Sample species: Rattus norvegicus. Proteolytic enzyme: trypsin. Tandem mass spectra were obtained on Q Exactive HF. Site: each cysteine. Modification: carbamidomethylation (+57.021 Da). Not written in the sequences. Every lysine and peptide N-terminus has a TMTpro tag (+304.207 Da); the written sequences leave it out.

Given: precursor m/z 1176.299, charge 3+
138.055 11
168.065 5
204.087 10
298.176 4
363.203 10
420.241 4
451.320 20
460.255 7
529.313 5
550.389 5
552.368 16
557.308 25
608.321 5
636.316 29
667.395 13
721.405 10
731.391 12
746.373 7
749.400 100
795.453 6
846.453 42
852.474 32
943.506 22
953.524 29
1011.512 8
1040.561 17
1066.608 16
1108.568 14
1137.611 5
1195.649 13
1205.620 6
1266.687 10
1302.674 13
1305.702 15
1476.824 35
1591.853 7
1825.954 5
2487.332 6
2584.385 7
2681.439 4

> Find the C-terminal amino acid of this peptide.
The residue is lysine (K).

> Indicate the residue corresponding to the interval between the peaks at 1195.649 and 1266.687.
The residue mass of alanine (A) is 71.037, which matches the gap of 71.038.

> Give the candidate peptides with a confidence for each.
1. DSELPPPPPAPSLVSFDPLAELTGQDTK, probability 99%

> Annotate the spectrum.
298.18 = internal-PSL; 363.20 = internal-PPPA; 420.24 = b1; 451.32 = y1; 460.26 = internal-PPPPA; 552.37 = y2; 557.31 = internal-PPPPPA; 608.32 = a3; 636.32 = b3; 667.40 = y3; 721.41 = a4; 731.39 = b4-H2O; 749.40 = b4; 795.45 = y4; 846.45 = b5; 852.47 = y5; 943.51 = b6; 953.52 = y6; 1040.56 = b7; 1066.61 = y7; 1137.61 = b8; 1195.65 = y8; 1266.69 = y9; 1305.70 = b10; 1476.82 = y11; 1591.85 = y12; 1825.95 = y14; 2487.33 = y21; 2584.39 = y22; 2681.44 = y23

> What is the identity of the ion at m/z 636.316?
For m/z 636.316, the assignment is b3: the first 3 residues (DSE), charge 1+.